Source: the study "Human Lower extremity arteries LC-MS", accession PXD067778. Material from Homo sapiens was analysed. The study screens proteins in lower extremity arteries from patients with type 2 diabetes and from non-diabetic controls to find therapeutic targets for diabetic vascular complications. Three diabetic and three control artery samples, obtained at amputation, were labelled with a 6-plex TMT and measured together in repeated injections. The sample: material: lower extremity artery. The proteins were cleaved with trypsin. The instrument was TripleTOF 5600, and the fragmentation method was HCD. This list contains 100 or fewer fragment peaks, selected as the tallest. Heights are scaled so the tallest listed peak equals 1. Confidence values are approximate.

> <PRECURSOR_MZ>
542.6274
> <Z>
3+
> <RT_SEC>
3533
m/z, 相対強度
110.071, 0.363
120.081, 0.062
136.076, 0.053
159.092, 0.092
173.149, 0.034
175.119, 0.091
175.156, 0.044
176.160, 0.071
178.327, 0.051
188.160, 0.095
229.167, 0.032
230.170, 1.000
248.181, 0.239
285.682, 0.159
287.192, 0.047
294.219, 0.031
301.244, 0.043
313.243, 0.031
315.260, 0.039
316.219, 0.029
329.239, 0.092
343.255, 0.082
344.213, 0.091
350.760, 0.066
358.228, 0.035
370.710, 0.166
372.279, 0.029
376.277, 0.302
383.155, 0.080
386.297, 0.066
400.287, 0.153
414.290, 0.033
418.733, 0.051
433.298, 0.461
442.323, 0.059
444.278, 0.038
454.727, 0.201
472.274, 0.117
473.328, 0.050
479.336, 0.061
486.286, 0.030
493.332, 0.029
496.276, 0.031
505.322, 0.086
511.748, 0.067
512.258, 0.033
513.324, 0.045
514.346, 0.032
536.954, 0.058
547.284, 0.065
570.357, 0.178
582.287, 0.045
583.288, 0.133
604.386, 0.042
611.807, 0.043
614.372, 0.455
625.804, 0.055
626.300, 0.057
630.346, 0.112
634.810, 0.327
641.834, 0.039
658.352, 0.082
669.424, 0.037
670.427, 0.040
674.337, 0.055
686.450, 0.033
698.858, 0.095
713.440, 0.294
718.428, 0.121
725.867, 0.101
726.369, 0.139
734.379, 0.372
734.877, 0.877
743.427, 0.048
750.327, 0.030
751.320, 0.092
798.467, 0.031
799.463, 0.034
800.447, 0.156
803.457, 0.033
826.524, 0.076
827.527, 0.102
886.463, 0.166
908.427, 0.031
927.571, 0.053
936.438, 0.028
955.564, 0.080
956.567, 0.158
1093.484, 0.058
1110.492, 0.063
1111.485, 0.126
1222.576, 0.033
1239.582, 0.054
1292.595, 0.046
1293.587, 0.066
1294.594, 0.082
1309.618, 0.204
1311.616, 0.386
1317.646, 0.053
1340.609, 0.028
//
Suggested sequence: (tmt)-NQWIDNVEK(tmt) with a sodium ion in place of a proton (+21.982 Da); the site is not settled
Confidence: 0.40
Close rivals: other (0.60)
Precursor neutral mass: 1624.860 Da
Peak labels:
- 159.092: imm W
- 230.170: tag ion
- 316.219: a1+
- 344.213: b1+
- 376.277: y1+
- 444.278: a2+
- 472.274: b2+
- 505.322: y2+
- 536.954: p-NH3+++
- 604.386: y3+
- 641.834: y8++
- 658.352: b3+
- 718.428: y4+